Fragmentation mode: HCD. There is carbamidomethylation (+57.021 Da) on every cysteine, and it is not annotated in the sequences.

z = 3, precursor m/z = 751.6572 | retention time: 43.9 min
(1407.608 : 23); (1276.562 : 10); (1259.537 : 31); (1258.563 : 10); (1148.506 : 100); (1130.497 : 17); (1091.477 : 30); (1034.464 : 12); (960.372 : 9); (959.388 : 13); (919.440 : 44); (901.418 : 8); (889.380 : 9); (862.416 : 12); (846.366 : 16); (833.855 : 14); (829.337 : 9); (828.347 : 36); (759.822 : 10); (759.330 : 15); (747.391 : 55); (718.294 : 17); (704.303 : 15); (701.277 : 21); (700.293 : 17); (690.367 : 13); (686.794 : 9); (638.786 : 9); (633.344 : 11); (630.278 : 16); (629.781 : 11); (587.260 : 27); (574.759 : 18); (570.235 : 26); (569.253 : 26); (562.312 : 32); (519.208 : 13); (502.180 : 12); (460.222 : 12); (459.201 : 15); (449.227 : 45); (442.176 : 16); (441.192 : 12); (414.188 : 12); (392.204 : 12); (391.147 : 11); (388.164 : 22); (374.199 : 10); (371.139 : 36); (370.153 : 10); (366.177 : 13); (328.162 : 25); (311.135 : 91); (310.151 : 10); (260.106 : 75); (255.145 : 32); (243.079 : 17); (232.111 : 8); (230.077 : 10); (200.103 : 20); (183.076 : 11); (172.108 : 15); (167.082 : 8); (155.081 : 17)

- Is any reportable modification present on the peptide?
  No modifications to list.

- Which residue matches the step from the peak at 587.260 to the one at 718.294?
  The spacing comes out at 131.034. That corresponds to methionine (M), residue mass 131.040.

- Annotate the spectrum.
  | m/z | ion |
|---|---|
| 255.15 | y2 +HV |
| 392.20 | y3 +H |
| 449.23 | y4 +G |
| 562.31 | y5 +L |
| 633.34 | y6 +A |
| 690.37 | y7 +G |
| 747.39 | y8 +G |
| 374.20 | y8^2+ |
| 862.42 | y9 +D |
| 919.44 | y10 +G |
| 460.22 | y10^2+ |
| 1034.46 | y11 +D |
| 1091.48 | y12 +G |
| 1148.51 | y13 +G |
| 574.76 | y13^2+ |
| 1276.56 | y14 +Q |
| 638.79 | y14^2+ |
| 1407.61 | y15 +M |
| 704.30 | y15^2+ |
| 833.86 | y17^2+ +MQ |
| 200.10 | b2 +QA |
| 328.16 | b3 +Q |
| 459.20 | b4 +M |
| 587.26 | b5 +Q |
| 718.29 | b6 +M |
| 846.37 | b7 +Q |
| 901.42 | y10-H2O |
| 1130.50 | y13-H2O |
| 1258.56 | y14-H2O |
| 1259.54 | y14-NH3 |
| 629.78 | y14-H2O^2+ |
| 630.28 | y14-NH3^2+ |
| 759.33 | y16-H2O^2+ |
| 759.82 | y16-NH3^2+ |
| 889.38 | y18-NH3^2+ |
| 183.08 | b2-NH3 |
| 310.15 | b3-H2O |
| 311.14 | b3-NH3 |
| 441.19 | b4-H2O |
| 442.18 | b4-NH3 |
| 569.25 | b5-H2O |
| 570.24 | b5-NH3 |
| 700.29 | b6-H2O |
| 701.28 | b6-NH3 |
| 828.35 | b7-H2O |
| 829.34 | b7-NH3 |
| 959.39 | b8-H2O |
| 960.37 | b8-NH3 |
| 172.11 | a2 |
| 230.08 | internal GGD |
| 232.11 | internal QM-CO |
| 260.11 | internal QM |
| 388.16 | internal QMQ |
| 391.15 | internal MQM |
| 519.21 | internal QMQM |

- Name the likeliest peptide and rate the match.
  QAQMQMQMQGGDGDGGALGHHV
Confidence: firm, 99%

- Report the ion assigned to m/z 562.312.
  Peak m/z 562.312 -> y5: the last 5 residues (LGHHV), charge 1+.

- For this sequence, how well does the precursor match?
  With a calculated m/z of 751.6580, the error comes to -1.0 ppm.